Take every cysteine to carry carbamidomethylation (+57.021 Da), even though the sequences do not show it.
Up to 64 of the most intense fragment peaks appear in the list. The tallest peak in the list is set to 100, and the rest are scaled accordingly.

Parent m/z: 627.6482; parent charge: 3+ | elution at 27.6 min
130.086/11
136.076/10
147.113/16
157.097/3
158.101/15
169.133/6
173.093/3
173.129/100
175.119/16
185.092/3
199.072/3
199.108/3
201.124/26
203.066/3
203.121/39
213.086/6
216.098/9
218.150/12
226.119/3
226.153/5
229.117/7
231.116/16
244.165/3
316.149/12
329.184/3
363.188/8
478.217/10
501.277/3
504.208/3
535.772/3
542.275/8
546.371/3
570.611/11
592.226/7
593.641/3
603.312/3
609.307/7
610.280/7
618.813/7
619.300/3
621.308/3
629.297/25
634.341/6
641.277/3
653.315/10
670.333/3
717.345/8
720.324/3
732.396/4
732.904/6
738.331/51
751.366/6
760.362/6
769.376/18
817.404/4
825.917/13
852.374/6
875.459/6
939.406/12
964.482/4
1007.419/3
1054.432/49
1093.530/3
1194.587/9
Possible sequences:
#1 MVLSQQTEDSKSTVEAK: very strong
Mods: none
Chemical formula: C77H133N21O31S
Mass error: +1.6 ppm
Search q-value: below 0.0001
Source protein: Ankyrin-3 (ANK3, Q12955)
Residues: 2676-2692
Species: Homo sapiens
Observed mass: 1879.923 Da
Order not shown by the fragments: S4-Q6, D9-K11, S12-E15
Fragment assignments: {"203.121": "a_2", "201.124": "y_2-NH3", "769.376": "y_14++", "147.113": "y_1", "231.116": "b_2", "825.917": "y_15++", "218.150": "y_2", "130.086": "y_1-NH3", "653.315": "y_12-NH3++", "1194.587": "y_11", "717.345": "y_13-NH3++", "760.362": "y_14-H2O++", "634.341": "y_6", "875.459": "y_16++", "817.404": "y_15-NH3++", "964.482": "y_9", "329.184": "y_3-H2O", "670.333": "b_6-NH3", "1093.530": "y_10"}
Probably mixed in: SIDSNPYDTDK, charge 2, m/z 627.78; its peaks: b_3 316.149, y_3 363.188, y_4 478.217, y_5 641.277, y_6 738.331, y_7 852.374, y_8 939.406, y_9 1054.432

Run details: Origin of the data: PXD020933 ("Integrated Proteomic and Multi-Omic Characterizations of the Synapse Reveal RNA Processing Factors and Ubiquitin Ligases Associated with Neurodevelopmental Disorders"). Species in the dataset: Homo sapiens and Mus musculus. Sample conditions: strain: hiPSC-derived induced neurons; material: induced neurons; time: 3 weeks; extract: postsynaptic density fraction. Protease for the digest: trypsin. Mass spectrometer: Q Exactive. Fragmentation method: HCD.